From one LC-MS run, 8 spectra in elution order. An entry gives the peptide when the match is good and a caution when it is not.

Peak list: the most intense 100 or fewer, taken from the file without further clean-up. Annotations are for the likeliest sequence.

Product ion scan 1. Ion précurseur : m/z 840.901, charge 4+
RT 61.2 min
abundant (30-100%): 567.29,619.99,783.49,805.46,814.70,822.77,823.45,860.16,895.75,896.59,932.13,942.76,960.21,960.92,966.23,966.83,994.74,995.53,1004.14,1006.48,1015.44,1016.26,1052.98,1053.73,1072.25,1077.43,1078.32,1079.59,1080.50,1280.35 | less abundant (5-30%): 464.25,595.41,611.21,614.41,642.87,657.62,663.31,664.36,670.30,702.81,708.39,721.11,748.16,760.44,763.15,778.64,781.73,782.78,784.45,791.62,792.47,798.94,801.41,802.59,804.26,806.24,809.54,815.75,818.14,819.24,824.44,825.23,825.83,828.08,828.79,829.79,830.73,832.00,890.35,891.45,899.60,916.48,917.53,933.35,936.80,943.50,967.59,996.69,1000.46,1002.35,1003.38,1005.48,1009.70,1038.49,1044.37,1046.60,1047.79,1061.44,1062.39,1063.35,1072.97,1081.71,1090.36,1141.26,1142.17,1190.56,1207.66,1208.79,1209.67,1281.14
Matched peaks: y4 = 464.25; y6 = 664.36; y7 = 801.41; y8 = 916.48; y9 = 1079.59; y10 = 1207.66; y21+++ = 822.77; b5 = 567.29; b7 = 783.49; b8 = 896.59; b11++ = 619.99; b14++ = 781.73; b17++ = 960.92; b18++ = 1004.14; b19++ = 1077.43; b25+++ = 966.83; b7 isotope = 784.45; y8 isotope = 917.53; y9 isotope = 1080.50
Sequence: VVRPDSELGERPPEDNQ(+0.98)SFQYDHEAFLGK
Match confidence: 40%
Other possibilities: VVRPDSELGERPPEDNQSFQYDHEAFLGK isolated at M+1 (confidence 20%); VVRPDSELGERPPEDN(+0.98)QSFQYDHEAFLGK (confidence 15%); VVRPDSELGERPPEDNQSFQ(+0.98)YDHEAFLGK (confidence 5%)

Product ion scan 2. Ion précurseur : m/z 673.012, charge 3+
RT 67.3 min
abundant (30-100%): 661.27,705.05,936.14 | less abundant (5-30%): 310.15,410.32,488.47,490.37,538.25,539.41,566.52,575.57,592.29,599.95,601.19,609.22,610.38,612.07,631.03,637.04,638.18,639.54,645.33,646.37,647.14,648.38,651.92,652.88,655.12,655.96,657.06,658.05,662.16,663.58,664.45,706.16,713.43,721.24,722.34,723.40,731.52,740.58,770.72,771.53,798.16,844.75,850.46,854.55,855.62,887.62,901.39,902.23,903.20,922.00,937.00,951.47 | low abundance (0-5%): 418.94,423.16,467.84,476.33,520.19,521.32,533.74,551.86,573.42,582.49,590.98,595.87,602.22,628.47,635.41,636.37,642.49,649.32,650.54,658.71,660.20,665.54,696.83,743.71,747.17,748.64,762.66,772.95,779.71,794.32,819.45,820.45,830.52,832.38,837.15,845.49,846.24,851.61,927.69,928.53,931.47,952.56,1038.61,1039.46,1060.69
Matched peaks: y2 = 310.15; y3 = 423.16; y4 = 538.25; y5 = 609.22; y6 = 722.34; y7 = 850.46; y8 = 951.47; y10++ = 599.95; y11++ = 657.06; b4 = 521.32; b5 = 592.29; b7 = 819.45; b8++ = 490.37; b9++ = 533.74; b11++ = 648.38; b12++ = 705.05; b13++ = 740.58; b15++ = 854.55; b16++ = 936.14; y7-H2O = 832.38; b14++ or y14++ = 798.16; y4 isotope = 539.41; y5 isotope = 610.38; y6 isotope = 723.40; y7 isotope = 851.61; y8 isotope = 952.56
Sequence: (+57.02)-IHNVALNC(+57.02)STQLADLYK
Match confidence: 45%
Other possibilities: IH(+57.02)NVALNC(+57.02)STQLADLYK (confidence 25%)

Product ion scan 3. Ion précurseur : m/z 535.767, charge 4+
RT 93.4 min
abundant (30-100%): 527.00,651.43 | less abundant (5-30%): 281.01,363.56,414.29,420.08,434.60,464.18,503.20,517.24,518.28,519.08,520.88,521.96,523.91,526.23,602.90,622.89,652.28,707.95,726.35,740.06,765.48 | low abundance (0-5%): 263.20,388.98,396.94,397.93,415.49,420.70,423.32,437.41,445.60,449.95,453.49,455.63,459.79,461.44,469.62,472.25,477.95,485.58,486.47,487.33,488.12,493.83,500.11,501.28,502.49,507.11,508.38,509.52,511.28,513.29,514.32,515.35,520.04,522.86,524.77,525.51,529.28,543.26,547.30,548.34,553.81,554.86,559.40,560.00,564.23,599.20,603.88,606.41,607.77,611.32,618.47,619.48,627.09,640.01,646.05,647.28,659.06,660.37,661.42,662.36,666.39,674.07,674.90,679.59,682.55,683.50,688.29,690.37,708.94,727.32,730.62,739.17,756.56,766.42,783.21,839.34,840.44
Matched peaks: y9++ = 602.90; y10++ = 651.43; y10+++ = 434.60; y11++ = 707.95; y12++ = 765.48; b4 = 464.18; b5 = 611.32; b6 = 726.35; b7++ = 420.08; b9-H2O++ = 503.20; b6 isotope = 727.32
Sequence: HVINFDLPSDIEEYVH(+57.02)R
Match confidence: 35%
Other possibilities: HVINFDLPSDIEE(+57.02)YVHR (confidence 15%); HVINFDLPSDIE(+57.02)EYVHR (confidence 15%); HVINFDLPSD(+57.02)IEEYVHR (confidence 5%)

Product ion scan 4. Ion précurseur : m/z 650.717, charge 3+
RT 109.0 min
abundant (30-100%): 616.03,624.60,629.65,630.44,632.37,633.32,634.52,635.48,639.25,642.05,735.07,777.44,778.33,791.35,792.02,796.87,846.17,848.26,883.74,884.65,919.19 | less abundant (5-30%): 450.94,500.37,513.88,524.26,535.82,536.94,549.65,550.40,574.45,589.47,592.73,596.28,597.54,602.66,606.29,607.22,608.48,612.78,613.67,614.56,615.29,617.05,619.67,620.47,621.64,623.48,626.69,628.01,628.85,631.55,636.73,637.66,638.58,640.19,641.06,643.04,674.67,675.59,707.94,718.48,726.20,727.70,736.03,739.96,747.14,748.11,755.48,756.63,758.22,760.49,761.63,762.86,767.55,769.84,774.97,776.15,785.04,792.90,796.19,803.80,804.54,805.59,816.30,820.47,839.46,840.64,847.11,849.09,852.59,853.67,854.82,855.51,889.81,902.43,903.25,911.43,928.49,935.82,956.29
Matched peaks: y7 = 755.48; y8 = 852.59; y14++ = 735.07; y15++ = 791.35; y16++ = 848.26; y17++ = 883.74; y18++ = 919.19; b9 = 928.49; b13++ = 642.05; b15++ = 748.11; b16++ = 796.87; b17++ = 846.17; y8 isotope = 853.67
Sequence: LAAIIPDPVVAPSIVPVLK, carrying a calcium ion in place of two protons (+37.947 Da) at an undetermined site
Match confidence: 40%

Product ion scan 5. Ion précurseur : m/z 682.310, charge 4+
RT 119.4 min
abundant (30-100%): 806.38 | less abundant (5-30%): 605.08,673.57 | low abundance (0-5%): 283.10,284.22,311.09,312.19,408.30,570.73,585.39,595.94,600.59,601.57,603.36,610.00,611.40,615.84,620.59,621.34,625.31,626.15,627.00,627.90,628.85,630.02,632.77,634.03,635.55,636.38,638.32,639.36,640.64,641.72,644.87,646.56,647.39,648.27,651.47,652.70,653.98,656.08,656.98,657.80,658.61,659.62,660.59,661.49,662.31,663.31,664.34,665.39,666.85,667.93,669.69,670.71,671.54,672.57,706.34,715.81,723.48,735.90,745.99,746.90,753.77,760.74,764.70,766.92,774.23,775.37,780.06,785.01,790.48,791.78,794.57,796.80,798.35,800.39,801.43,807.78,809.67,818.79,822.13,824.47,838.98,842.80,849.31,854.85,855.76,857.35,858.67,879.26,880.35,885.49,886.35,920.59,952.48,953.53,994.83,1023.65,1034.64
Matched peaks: nothing assigned
Sequence: unassigned

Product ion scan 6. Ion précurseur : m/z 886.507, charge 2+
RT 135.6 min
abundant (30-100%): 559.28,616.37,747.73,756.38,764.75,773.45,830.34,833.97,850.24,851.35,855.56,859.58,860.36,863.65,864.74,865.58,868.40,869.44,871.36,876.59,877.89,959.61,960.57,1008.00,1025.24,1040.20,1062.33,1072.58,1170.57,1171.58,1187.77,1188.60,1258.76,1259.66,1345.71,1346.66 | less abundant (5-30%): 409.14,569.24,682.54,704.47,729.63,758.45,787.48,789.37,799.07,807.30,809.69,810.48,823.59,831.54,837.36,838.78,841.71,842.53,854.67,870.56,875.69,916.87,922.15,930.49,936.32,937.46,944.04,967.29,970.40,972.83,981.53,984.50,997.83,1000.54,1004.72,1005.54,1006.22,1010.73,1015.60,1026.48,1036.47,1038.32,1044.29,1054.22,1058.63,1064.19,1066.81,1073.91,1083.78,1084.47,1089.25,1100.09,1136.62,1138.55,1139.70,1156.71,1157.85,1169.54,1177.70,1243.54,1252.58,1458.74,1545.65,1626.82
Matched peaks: y4 = 559.28; y5 = 616.37; y6 = 729.63; y8 = 959.61; y9 = 1072.58; y10 = 1187.77; y11 = 1258.76; y12 = 1345.71; y13 = 1458.74; y14 = 1545.65; y14++ = 773.45; b11 = 1156.71; b4-H2O = 409.14; b11-H2O = 1138.55; y7 or y15++ = 830.34; prec-H2O++ = 877.89; y8 isotope = 960.57; b11-H2O isotope = 1139.70; b11 isotope = 1157.85; y10 isotope = 1188.60; y11 isotope = 1259.66; y12 isotope = 1346.66
Sequence: ILSISADIETIGE(+57.02)ILK
Match confidence: 70%

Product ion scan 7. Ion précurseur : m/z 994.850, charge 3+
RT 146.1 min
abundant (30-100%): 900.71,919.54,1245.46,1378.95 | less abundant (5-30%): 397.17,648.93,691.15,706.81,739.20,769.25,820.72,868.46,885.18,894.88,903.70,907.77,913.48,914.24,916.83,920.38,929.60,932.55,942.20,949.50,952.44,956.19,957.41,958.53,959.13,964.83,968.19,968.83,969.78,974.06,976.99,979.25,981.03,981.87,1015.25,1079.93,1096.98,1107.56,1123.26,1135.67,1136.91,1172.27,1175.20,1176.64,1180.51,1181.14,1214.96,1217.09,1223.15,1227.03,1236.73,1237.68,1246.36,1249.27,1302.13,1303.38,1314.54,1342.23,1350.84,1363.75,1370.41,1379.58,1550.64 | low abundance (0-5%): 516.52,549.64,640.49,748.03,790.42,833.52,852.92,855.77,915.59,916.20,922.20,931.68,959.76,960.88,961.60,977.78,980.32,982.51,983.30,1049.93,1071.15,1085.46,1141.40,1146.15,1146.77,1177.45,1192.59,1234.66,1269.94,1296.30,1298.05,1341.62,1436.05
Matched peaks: y14++ = 885.18; y16++ = 1015.25; y18++ = 1123.26; y19++ = 1180.51; y20++ = 1245.46; y21++ = 1302.13; y22+++ = 900.71; y23++ = 1378.95; y23+++ = 919.54; y24+++ = 957.41; b21++ = 1249.27; y15-H2O++ = 949.50
Sequence: IIGPLEDSELFNQDDFH(+57.02)LLENIILK
Match confidence: 60%
Other possibilities: IIGPLEDSELFNQDDFHLLE(+57.02)NIILK (confidence 10%)

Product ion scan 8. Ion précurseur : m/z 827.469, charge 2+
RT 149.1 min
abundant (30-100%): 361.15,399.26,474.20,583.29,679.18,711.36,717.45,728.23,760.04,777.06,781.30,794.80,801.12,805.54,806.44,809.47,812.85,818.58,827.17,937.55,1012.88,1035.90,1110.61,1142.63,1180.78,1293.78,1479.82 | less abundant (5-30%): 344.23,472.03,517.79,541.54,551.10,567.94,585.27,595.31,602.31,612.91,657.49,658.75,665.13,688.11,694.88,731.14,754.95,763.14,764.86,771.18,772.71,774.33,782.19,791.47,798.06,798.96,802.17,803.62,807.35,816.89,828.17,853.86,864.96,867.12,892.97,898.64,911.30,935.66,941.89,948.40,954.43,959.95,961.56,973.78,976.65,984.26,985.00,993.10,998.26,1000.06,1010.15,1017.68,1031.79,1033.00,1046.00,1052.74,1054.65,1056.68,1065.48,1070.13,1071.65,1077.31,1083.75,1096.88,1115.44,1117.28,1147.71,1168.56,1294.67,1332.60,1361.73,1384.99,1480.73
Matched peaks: y2 = 361.15; y3 = 474.20; y4 = 602.31; y5 = 717.45; y8 = 1071.65; y9 = 1142.63; b3 = 399.26; b5 = 583.29; b6 = 711.36; b8 = 937.55; b9 = 1052.74; b10 = 1180.78; b11 = 1293.78; b12 = 1479.82; y4-NH3 = 585.27; b7-H2O = 806.44; prec-H2O++ = 818.58; b7-H2O isotope = 807.35; b11 isotope = 1294.67; b12 isotope = 1480.73
Sequence: (+57.02)-VLELAQLLDQIWR
Match confidence: 75%

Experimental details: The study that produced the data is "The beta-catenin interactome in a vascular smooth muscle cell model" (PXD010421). The specimen is from Rattus norvegicus. Recorded for this sample: strain: A10 (ATCC CRL-1476); material: aortic vascular smooth muscle cells; medium: high glucose DMEM with 10% fetal bovine serum; treatment: rabbit serum control pull-down; extract: immunoprecipitate eluate. Digestion was done with trypsin. Spectra were recorded on LTQ Orbitrap Elite using CID fragmentation. MS2 resolution: low (0.5 m/z tolerance).